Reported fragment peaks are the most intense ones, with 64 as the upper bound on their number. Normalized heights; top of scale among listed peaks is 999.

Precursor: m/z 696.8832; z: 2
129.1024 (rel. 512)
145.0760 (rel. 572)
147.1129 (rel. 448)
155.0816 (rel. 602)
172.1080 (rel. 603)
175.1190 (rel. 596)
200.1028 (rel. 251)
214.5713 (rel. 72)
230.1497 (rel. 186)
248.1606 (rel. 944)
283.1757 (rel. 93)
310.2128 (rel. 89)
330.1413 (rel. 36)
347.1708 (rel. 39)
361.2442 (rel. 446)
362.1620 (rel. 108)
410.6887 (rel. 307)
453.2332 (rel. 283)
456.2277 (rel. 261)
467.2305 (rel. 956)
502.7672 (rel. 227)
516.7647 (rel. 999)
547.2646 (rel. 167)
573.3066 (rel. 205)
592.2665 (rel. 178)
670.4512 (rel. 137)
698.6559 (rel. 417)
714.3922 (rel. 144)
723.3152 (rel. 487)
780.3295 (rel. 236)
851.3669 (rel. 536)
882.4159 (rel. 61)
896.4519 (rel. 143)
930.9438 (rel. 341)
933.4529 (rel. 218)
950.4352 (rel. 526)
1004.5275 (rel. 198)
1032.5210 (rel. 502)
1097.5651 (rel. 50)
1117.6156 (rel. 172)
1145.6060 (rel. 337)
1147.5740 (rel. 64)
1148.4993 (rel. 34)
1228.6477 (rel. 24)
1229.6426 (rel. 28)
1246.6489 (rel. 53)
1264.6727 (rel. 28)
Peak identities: 147.11 = y1 +K; 248.16 = y2 +T; 361.24 = y3 +I; 670.45 = y6 +PLV; 723.32 = b7; 362.16 = b7++; 410.69 = b8++ +P; 933.45 = b9 +L; 467.23 = b9++; 1032.52 = b10 +V; 516.76 = b10++; 1145.61 = b11 +I; 573.31 = b11++; 1246.65 = b12 +T; 129.10 = y1-H2O; 230.15 = y2-H2O; 1228.65 = b12-H2O; 1004.53 = a10; 1117.62 = a11; 310.21 = internal PLV; 1229.64 = b12-H2O isotope
Top hit: GGREHGEPLVITK (confidence 98%)
Modifications: none | Formula: C60H101N19O19 | Calculated mass: 1391.7521 Da | Precursor error: -0.2 ppm | Explained intensity: 53% | Cleavages seen: 6 of 12 | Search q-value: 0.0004 | Protein: Protein Shroom2 (Shroom2, A2ALU4)

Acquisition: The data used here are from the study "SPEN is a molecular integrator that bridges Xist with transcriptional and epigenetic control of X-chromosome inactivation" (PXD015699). The origin of the sample is Mus musculus. Recorded for this sample: material: nuclear extract; extract: GFP-trap immunoprecipitate. The protease here was trypsin. The fragmentation method was HCD, and the measurements were made on Q Exactive HF-X.